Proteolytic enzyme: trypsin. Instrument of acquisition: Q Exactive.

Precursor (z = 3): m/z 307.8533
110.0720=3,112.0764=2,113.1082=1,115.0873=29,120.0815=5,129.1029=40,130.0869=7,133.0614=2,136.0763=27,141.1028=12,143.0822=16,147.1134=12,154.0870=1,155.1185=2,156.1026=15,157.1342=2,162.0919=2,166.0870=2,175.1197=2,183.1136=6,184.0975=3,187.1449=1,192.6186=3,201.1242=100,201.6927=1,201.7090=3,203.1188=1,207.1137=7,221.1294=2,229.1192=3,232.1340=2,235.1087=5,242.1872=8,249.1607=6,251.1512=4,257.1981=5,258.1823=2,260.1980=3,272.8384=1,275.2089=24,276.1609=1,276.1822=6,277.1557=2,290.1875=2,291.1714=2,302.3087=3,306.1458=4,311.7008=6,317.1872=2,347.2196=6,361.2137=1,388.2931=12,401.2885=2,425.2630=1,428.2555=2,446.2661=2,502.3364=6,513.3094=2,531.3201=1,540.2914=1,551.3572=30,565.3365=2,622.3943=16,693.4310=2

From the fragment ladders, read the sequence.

Precursor m/z = 307.8533, charge = 3+, neutral mass = 920.538 Da.

y ladder (C-terminus first), start = water + proton (19.018):
y1 147.1134: +128.0956 = K
y2 275.2089: +128.0955 = K
y3 388.2931: +113.0842 = L/I
y4 551.3572: +163.0641 = Y
y5 622.3943: +71.0371 = A
y6 693.4310: +71.0367 = A
End of the y ladder to MH+: 228.11 = a mass that would fit D + L/I, or E + V

Reading, N- to C-terminus: <228.11>AAYLKK (unresolved stretches are given as masses). Leu and Ile weigh the same, so both are written L.

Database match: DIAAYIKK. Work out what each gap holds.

228.11: DI, 228.111 by calculation
Calculated mass 920.533 Da; observed 920.538 Da.

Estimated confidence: very high
Peak labels: a2+ = 201.1242 | y1-H2O+ = 129.1029 | y4+ = 551.3572 | internal AA-CO = 115.0873 | Y immonium = 136.0763 | y2+ = 275.2089 | internal AA = 143.0822 | y5+ = 622.3943 | y3+ = 388.2931 | y1+ = 147.1134 | internal IK = 242.1872 | internal AY-CO = 207.1137 | y1-NH3+ = 130.0869 | internal YI-CO = 249.1607 | y6++ = 347.2196 | y4++ = 276.1822 | y5++ = 311.7008 | y2-H2O+ = 257.1981 | internal AY = 235.1087 | internal AAY = 306.1458 | b2+ = 229.1192 | y2-NH3+ = 258.1823 | internal YI = 277.1557 | y6+ = 693.4310